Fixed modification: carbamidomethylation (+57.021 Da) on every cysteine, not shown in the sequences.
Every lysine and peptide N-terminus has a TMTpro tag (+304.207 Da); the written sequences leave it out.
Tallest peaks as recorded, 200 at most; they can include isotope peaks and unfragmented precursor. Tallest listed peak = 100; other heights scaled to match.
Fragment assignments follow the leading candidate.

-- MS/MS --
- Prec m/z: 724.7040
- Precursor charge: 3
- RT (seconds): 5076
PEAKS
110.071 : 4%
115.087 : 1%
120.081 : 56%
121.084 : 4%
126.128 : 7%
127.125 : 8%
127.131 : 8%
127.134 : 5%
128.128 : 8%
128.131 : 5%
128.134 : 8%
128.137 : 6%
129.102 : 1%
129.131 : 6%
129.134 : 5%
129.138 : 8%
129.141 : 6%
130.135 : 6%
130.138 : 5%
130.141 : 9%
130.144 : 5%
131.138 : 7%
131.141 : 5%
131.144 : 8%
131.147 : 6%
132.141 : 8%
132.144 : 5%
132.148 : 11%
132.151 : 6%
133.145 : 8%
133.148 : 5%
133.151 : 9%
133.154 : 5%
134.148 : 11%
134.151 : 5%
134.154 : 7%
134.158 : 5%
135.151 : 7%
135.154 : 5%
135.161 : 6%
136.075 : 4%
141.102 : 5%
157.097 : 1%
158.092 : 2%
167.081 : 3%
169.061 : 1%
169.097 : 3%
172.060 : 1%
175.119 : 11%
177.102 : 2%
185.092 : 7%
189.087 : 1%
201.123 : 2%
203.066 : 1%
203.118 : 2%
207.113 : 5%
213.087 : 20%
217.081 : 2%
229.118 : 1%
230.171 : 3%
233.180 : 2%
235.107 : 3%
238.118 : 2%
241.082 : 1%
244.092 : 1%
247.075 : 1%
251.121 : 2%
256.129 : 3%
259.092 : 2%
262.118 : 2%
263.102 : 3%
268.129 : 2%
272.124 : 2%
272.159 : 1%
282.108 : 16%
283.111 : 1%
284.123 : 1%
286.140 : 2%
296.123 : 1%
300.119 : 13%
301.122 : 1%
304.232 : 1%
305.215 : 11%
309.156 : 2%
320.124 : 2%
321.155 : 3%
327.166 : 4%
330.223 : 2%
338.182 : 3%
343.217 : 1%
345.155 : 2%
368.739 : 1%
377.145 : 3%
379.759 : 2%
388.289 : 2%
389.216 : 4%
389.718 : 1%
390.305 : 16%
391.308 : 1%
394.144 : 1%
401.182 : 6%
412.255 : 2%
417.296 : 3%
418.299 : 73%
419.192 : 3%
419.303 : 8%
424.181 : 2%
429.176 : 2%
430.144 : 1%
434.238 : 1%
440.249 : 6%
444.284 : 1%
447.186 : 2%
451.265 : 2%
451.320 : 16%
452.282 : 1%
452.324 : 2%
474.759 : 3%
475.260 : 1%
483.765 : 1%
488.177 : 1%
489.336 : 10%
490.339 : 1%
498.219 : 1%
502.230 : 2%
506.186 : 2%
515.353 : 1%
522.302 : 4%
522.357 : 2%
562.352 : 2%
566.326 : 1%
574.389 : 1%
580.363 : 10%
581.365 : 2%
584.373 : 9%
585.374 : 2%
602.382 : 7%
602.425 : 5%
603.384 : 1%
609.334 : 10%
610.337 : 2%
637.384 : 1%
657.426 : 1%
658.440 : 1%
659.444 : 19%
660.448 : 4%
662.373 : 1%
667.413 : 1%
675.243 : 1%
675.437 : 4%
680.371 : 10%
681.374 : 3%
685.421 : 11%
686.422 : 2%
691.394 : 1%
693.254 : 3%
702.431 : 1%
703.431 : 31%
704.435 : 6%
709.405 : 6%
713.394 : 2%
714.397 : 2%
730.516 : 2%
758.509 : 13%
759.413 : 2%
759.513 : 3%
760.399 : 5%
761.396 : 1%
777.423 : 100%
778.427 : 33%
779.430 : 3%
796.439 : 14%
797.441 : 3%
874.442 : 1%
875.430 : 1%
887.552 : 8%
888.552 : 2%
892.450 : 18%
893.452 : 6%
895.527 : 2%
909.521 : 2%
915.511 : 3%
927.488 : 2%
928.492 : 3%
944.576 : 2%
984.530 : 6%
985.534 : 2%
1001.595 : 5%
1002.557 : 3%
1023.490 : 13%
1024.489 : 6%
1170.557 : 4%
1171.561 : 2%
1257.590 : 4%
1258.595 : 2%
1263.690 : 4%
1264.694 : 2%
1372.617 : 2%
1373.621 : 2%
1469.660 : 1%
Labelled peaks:
| m/z | ion |
|---|---|
| 175.119 | y1 |
| 338.182 | y2 |
| 451.265 | y3 |
| 522.302 | y4 |
| 609.334 | y5 |
| 680.371 | y6 |
| 777.423 | y7 |
| 389.216 | y7^2+ |
| 892.450 | y8 |
| 1023.490 | y9 |
| 1170.557 | y10 |
| 1257.590 | y11 |
| 1372.617 | y12 |
| 1469.660 | y13 |
| 418.299 | b1 |
| 515.353 | b2 |
| 602.382 | b3 |
| 703.431 | b4 |
| 915.511 | b6 |
| 158.092 | y1-17 |
| 321.155 | y2-17 |
| 434.238 | y3-17 |
| 759.413 | y7-18 |
| 760.399 | y7-17 |
| 874.442 | y8-18 |
| 875.430 | y8-17 |
| 584.373 | b3-18 |
| 685.421 | b4-18 |
| 984.530 | b7-18 |
| 390.305 | a1 |
| 574.389 | a3 |
| 675.437 | a4 |
| 141.102 | PA-28 internal |
| 157.097 | PS-28 internal |
| 167.081 | PS-18 internal |
| 169.097 | PA internal |
| 185.092 | PS internal |
| 189.087 | ST internal |
| 203.066 | DS internal |
| 207.113 | SF-28 internal |
| 213.087 | PD internal |
| 235.107 | SF internal |
| 238.118 | PAS-18 internal |
| 247.075 | MD internal |
| 256.129 | PAS internal |
| 268.129 | PST-18 internal |
| 272.159 | SAL internal |
| 282.108 | PDS-18 internal |
| 284.123 | DPA internal |
| 286.140 | PST internal |
| 300.119 | PDS internal |
| 327.166 | PASA internal |
| 394.144 | FMD internal |
| 440.249 | PASAL internal |
| 447.186 | PDSF internal |
| 498.219 | PSTPD internal |
| 693.254 | PDSFMD internal |
| 120.081 | Imm-F |
| 136.075 | Imm-Y |
| 305.215 | whole tag |
| 126.128 | tag reporter |
| 127.125 | tag reporter |
| 127.131 | tag reporter |
| 127.134 | tag reporter |
| 128.128 | tag reporter |
| 128.131 | tag reporter |
| 128.134 | tag reporter |
| 128.137 | tag reporter |
| 129.131 | tag reporter |
| 129.134 | tag reporter |
| 129.138 | tag reporter |
| 129.141 | tag reporter |
| 130.135 | tag reporter |
| 130.138 | tag reporter |
| 130.141 | tag reporter |
| 130.144 | tag reporter |
| 131.138 | tag reporter |
| 131.141 | tag reporter |
| 131.144 | tag reporter |
| 131.147 | tag reporter |
| 132.141 | tag reporter |
| 132.144 | tag reporter |
| 132.148 | tag reporter |
| 132.151 | tag reporter |
| 133.145 | tag reporter |
| 133.148 | tag reporter |
| 133.151 | tag reporter |
| 133.154 | tag reporter |
| 134.148 | tag reporter |
| 134.151 | tag reporter |
| 134.154 | tag reporter |
| 134.158 | tag reporter |
| 135.151 | tag reporter |
| 135.154 | tag reporter |
| 135.161 | tag reporter |
| 121.084 | Imm-F 13C |
| 283.111 | PDS-18 internal 13C |
| 301.122 | PDS internal 13C |
| 389.718 | y7^2+ 13C |
| 391.308 | a1 13C |
| 419.303 | b1 13C |
| 585.374 | b3-18 13C |
| 603.384 | b3 13C |
| 610.337 | y5 13C |
| 681.374 | y6 13C |
| 686.422 | b4-18 13C |
| 704.435 | b4 13C |
| 761.396 | y7-17 13C |
| 778.427 | y7 13C |
| 779.430 | y7 13C2 |
| 893.452 | y8 13C |
| 985.534 | b7-18 13C |
| 1024.489 | y9 13C |
| 1171.561 | y10 13C |
| 1258.595 | y11 13C |
| 1373.621 | y12 13C |
Proposed peptide: IPSTPDSFMDPASALYR
Reliability: 99%
Other candidates: none
Molecular formula: C91[13C]7H151N21[15N]2O30S | Backbone bonds with an ion: 16 of 16 | From protein: Proteasome subunit beta type-4 (PSMB4, P28070) | Taxon: Homo sapiens | Observed mass: 2171.090 Da
Further peaks fit a co-eluting peptide: LAIGVEGGFDLSEEK/3 at m/z 724.74, with y1 451.320, b2 489.336, y2 580.363, b4 659.444, y3 709.405, b5 758.509, y4 796.439, b6 887.552, y5 909.521, b7 944.576, b8 1001.595, b10 1263.690

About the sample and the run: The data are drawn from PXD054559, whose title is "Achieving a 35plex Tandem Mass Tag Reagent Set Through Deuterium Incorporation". Sample origin: Homo sapiens. Sample conditions: material: cells. Digest: trypsin. Fragmentation type: HCD.